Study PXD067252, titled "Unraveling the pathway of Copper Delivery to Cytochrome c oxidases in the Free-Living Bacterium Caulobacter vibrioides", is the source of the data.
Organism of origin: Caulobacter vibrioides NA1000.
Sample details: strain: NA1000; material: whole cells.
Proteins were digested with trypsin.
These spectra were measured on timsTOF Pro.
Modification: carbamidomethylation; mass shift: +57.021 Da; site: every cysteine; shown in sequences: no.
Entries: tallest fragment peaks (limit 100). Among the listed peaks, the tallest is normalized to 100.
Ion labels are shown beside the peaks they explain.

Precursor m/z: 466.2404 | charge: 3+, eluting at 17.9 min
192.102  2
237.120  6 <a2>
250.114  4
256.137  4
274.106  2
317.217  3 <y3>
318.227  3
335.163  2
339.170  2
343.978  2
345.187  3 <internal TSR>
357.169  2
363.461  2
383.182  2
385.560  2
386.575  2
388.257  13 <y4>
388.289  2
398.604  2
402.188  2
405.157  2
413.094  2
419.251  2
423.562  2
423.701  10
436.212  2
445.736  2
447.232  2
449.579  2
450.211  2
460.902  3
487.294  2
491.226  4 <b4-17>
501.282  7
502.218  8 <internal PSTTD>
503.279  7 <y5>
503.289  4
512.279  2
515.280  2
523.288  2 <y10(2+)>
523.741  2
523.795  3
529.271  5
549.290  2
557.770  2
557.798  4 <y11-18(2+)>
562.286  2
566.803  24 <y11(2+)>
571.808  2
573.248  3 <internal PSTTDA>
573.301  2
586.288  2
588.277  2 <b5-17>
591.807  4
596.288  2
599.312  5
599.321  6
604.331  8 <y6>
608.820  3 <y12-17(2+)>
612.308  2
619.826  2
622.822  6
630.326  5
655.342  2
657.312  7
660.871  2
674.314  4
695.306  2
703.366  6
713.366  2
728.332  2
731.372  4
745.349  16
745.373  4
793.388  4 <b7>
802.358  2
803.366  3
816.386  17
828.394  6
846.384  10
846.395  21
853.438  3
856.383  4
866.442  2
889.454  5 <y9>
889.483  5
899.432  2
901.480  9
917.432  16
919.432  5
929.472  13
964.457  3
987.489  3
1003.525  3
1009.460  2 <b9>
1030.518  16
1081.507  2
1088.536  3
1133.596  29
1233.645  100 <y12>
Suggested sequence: YTSRPSTTDALGK - secure, 99%
Molecular formula: C59H97N17O22
Calculated mass: 1395.6994 Da
Error: -0.0 ppm
Intensity explained: 35%
Bond coverage: 8 of 12
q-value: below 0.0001
From protein: Autotransporter protein (CCNA_00290, A0A0H3C5K7)
Taxon: Caulobacter vibrioides
Precursor neutral mass: 1395.699 Da